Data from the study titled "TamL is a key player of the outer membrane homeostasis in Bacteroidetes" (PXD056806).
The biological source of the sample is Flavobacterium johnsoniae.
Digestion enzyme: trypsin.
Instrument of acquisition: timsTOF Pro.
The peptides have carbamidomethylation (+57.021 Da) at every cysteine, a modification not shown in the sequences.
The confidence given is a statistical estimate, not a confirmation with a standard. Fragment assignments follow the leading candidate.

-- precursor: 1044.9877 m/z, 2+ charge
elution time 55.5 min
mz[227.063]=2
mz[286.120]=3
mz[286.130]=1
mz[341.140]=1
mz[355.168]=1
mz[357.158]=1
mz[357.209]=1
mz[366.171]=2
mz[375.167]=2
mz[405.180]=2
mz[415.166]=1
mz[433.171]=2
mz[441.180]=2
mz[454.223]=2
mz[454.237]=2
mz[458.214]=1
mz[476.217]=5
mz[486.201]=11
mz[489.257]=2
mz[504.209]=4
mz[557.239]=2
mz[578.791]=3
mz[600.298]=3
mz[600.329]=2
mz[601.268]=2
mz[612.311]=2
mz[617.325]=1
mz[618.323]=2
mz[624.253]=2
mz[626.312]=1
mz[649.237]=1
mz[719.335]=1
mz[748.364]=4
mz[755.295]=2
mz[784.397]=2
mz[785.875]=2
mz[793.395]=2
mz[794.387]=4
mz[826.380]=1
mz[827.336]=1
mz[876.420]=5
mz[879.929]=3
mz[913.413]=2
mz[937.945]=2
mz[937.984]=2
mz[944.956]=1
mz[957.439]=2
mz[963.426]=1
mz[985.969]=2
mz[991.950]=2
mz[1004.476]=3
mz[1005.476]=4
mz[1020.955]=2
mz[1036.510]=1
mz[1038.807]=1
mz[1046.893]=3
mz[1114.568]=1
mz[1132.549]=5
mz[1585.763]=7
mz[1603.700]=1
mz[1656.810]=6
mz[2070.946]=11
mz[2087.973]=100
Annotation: 357.209 y3-NH3; 405.180 a4; 415.166 b4-H2O; 433.171 b4; 476.217 a5; 486.201 b5-H2O; 504.209 b5; 600.298 y5-NH3; 601.268 b6; 617.325 y5; 748.364 y6; 793.395 y13^2; 827.336 b8-NH3; 876.420 y7; 957.439 b9; 1004.476 y8; 1005.476 y8 iso1; 1132.549 y9; 1585.763 y13; 1656.810 y14
Putative peptide: MAETAPNEIQQQMQDNIK
Est. probability: 90%
Mods: none
Calculated monoisotopic mass: 2087.9616 Da
Precursor mass error: -0.4 ppm
Cleavages seen: 8 of 17
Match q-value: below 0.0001